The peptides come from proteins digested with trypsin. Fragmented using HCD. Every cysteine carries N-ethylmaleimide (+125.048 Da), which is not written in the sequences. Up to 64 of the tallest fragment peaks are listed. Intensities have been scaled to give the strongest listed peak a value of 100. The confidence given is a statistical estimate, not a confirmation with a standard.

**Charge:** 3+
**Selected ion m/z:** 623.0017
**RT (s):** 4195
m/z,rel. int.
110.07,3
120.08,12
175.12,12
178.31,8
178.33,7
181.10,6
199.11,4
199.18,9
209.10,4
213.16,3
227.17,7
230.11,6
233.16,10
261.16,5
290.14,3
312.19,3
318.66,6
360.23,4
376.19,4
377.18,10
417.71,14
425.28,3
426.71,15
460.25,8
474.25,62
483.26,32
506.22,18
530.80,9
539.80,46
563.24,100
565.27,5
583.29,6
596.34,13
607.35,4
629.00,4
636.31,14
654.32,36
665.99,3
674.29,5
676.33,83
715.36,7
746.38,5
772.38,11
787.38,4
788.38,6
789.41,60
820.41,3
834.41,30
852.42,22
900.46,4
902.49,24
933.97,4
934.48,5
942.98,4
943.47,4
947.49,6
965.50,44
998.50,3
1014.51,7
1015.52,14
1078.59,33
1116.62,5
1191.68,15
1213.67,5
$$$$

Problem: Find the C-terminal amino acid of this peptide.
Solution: R, that is, arginine.

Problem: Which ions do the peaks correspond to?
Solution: 175.12 is y1 +R | 290.14 is y2 +D | 377.18 is y3 +S | 506.22 is y4 +E | 563.24 is y5 +G | 676.33 is y6 +I | 789.41 is y7 +L | 902.49 is y8 +L | 1116.62 is y10 +TL | 1213.67 is y11 +P | 607.35 is y11²⁺ | 209.10 is b2 +HA | 583.29 is b6 | 654.32 is b7 +A | 376.19 is b8²⁺ +P | 852.42 is b9 +T | 426.71 is b9²⁺ | 965.50 is b10 +L | 483.26 is b10²⁺ | 1078.59 is b11 +L | 539.80 is b11²⁺ | 1191.68 is b12 +L | 596.34 is b12²⁺ | 772.38 is y7-NH3 | 565.27 is b6-H2O | 636.31 is b7-H2O | 318.66 is b7-H2O²⁺ | 834.41 is b9-H2O | 417.71 is b9-H2O²⁺ | 947.49 is b10-H2O | 474.25 is b10-H2O²⁺ | 530.80 is b11-H2O²⁺ | 181.10 is int PT-H2O | 199.11 is int PT | 199.18 is int LL-CO | 227.17 is int LL | 312.19 is int PTL | 425.28 is int PTLL | 110.07 is imm. H

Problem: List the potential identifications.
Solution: HASSVTAPTLLLIGESDR, secure